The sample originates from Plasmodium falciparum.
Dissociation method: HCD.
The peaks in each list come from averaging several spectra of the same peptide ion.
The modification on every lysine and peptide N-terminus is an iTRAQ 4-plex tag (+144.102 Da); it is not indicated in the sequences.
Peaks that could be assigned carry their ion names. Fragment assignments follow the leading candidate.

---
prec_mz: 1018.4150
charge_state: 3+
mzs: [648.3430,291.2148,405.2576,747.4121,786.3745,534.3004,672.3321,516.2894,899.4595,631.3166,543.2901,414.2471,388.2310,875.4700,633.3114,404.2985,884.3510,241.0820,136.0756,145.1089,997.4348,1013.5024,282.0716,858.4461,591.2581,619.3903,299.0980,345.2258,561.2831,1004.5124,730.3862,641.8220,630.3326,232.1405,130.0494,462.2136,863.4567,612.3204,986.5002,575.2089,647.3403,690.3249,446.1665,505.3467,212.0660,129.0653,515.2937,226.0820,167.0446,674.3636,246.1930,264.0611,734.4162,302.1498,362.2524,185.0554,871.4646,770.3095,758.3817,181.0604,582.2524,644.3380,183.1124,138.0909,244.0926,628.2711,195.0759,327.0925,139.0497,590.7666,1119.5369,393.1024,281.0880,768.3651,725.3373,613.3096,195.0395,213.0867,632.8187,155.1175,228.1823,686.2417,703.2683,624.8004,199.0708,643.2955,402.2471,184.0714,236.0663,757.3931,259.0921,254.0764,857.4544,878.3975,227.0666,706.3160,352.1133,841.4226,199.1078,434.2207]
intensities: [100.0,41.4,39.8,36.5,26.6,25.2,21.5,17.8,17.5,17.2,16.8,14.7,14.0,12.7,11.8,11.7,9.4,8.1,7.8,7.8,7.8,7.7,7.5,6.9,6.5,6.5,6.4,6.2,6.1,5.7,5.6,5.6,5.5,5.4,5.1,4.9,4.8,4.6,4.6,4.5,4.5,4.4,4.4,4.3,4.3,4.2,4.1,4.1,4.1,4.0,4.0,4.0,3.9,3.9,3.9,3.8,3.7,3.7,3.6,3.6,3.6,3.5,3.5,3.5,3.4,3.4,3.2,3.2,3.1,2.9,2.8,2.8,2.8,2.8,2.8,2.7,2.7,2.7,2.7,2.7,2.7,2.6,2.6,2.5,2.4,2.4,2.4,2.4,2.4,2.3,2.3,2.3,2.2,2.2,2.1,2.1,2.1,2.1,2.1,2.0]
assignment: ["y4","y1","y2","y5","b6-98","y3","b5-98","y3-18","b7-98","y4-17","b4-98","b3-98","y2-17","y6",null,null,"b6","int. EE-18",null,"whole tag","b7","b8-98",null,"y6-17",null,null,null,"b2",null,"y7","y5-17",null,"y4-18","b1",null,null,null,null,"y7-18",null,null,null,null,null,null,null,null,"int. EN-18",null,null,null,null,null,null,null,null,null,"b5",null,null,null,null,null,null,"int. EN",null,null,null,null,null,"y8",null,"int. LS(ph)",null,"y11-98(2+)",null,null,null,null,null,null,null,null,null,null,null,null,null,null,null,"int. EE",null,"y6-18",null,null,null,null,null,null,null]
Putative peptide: SLS(ph)EENLNDS(ph)LFS(ph)NDEQVNENK
Chance of being right: 0.99
Backbone bonds with an ion: 13 of 21